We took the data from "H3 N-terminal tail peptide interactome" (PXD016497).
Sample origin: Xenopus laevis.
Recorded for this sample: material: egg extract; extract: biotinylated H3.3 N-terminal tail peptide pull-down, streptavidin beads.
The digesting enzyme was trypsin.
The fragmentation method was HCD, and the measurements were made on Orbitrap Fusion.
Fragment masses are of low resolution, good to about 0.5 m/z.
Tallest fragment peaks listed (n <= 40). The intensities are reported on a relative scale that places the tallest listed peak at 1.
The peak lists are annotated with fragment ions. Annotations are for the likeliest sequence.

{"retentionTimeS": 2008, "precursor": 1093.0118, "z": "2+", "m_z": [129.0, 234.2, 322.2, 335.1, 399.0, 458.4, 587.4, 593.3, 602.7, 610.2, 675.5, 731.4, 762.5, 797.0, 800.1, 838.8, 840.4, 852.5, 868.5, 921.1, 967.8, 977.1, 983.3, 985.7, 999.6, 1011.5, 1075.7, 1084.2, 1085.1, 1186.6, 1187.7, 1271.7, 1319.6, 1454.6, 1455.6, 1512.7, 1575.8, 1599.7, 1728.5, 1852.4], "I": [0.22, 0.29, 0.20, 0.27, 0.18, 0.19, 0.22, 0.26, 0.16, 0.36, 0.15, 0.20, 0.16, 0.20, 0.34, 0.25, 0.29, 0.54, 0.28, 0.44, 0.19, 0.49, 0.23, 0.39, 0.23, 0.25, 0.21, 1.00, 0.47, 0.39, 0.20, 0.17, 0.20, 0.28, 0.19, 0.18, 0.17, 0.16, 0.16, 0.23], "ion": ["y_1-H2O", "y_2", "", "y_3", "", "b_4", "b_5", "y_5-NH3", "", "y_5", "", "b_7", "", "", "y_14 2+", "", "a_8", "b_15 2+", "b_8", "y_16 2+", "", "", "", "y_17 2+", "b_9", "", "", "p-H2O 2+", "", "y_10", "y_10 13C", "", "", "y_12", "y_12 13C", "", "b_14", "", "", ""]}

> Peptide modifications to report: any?
The answer is no.

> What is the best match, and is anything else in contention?
- SKEIESGHMFTVNDQFTSK: secure

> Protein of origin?
Cullin-3-A (cul3a, Q6DE95), residues 650 to 668 (not unique: other genes encoding it, 2).